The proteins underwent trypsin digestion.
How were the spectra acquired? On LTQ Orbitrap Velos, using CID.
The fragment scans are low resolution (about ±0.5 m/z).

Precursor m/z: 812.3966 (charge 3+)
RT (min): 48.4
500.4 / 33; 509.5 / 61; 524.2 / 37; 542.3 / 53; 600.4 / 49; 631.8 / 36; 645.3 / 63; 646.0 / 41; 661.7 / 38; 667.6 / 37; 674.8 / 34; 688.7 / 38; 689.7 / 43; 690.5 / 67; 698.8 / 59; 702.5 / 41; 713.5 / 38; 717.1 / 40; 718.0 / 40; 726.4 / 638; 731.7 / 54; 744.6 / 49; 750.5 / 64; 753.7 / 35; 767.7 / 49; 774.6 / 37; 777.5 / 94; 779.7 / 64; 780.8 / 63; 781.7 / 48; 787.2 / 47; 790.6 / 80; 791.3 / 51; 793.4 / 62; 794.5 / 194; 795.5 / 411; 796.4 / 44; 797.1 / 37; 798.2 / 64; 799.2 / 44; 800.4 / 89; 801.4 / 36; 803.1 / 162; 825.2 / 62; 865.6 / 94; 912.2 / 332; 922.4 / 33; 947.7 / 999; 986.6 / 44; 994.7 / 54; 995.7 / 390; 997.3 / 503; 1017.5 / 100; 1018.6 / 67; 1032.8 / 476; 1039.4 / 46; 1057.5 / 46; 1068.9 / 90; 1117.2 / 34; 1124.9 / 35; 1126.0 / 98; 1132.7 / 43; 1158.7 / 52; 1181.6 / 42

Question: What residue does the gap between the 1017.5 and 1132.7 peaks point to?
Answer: Here the gap is 115.2, a match for aspartate (D) with its residue mass of 115.0.

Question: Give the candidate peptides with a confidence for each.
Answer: GEGQAVAC[Propionamide]GGGVFVDPENIGTMKK (prob. 0.99)

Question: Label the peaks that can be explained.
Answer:
b6: 542.3
y17++: 912.2
y18++: 947.7
y19++: 997.3
y9: 1017.5
y9 isotope: 1018.6
y20++: 1032.8
b12: 1057.5
y10: 1132.7

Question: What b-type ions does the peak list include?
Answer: b6 and b12.

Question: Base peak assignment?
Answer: That peak, m/z 947.7, is y18++: the last 18 residues (ACGGGVFVDPENIGTMKK), charge 2+.